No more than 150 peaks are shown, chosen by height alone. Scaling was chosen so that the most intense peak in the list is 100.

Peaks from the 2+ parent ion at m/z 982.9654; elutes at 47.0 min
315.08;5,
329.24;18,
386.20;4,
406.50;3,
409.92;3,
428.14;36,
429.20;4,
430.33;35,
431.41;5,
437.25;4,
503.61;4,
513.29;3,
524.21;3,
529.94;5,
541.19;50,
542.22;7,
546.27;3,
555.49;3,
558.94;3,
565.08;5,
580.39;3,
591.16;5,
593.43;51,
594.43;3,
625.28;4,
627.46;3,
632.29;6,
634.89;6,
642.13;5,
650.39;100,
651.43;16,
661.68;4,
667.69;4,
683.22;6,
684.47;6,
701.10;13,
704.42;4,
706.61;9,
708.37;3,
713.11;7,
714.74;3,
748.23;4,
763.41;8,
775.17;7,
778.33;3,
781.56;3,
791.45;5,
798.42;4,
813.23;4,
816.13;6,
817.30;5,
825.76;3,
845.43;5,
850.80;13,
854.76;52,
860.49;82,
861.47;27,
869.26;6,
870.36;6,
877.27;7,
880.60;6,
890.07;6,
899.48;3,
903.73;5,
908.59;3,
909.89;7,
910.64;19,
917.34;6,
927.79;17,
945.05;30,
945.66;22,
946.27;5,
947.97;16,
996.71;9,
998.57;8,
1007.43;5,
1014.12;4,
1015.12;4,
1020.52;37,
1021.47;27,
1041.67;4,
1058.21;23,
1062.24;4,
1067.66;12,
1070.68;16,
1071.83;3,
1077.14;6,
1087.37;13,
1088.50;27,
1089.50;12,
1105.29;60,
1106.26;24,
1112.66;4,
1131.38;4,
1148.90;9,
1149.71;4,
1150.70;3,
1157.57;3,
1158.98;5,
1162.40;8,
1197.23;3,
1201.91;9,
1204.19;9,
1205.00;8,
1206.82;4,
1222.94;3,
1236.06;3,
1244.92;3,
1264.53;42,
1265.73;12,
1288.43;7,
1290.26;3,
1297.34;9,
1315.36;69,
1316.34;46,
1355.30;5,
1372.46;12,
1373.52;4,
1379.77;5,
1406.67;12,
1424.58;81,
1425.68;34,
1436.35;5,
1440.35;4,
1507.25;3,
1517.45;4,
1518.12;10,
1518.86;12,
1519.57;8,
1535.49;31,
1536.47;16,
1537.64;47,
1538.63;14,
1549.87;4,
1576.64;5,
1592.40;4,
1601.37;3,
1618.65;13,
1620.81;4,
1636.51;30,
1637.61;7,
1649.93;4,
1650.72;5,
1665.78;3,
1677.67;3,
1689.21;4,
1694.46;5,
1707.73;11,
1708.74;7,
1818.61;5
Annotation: 315.08 [b(3)]; 329.24 [y(3)]; 428.14 [b(4)]; 429.20 [b(4) iso1]; 430.33 [y(4)]; 431.41 [y(4) iso1]; 513.29 [a(5)]; 541.19 [b(5)]; 542.22 [b(5) iso1]; 593.43 [y(5)]; 594.43 [y(5) iso1]; 632.29 [y(6)-18]; 650.39 [y(6)]; 651.43 [y(6) iso1]; 701.10 [b(6)]; 763.41 [y(7)]; 798.42 [b(7)-18]; 854.76 [y(15)^2]; 860.49 [y(8)]; 861.47 [y(8) iso1]; 1020.52 [y(9)]; 1021.47 [y(9) iso1]; 1087.37 [b(9)-18]; 1105.29 [b(9)]; 1106.26 [b(9) iso1]; 1264.53 [y(11)]; 1315.36 [b(11)]; 1316.34 [b(11) iso1]; 1372.46 [b(12)]; 1373.52 [b(12) iso1]; 1406.67 [y(12)-18]; 1424.58 [y(12)]; 1425.68 [y(12) iso1]; 1519.57 [y(13)-18]; 1535.49 [b(13)]; 1536.47 [b(13) iso1]; 1537.64 [y(13)]; 1538.63 [y(13) iso1]; 1618.65 [b(14)-18]; 1636.51 [b(14)]; 1637.61 [b(14) iso1]; 1650.72 [y(14)]; 1707.73 [y(15)]; 1708.74 [y(15) iso1]
Peptide call: [Carbamidomethyl]-SLGLIC[Carbamidomethyl]DEC[Carbamidomethyl]PIGYTGPR
ID confidence: 0.90
Modified residues: carbamidomethylation on the N-terminus, carbamidomethylation on C6 and carbamidomethylation on C9
Chemical formula: C83H133N23O28S2
Monoisotopic mass: 1963.9132 Da
Bonds covered: 12 of 16
Protein: Laminin subunit alpha-2 (Lama2, Q60675)
Position in protein: 823-839

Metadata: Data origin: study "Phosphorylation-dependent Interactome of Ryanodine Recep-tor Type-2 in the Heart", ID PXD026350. Sampled organism(s): Mus musculus. Experimental condition: material: heart ventricle lysate. The proteins had been digested by trypsin. Acquisition: CID on LTQ Orbitrap Discovery. Fragments were measured at unit resolution, so match them within 0.5 m/z.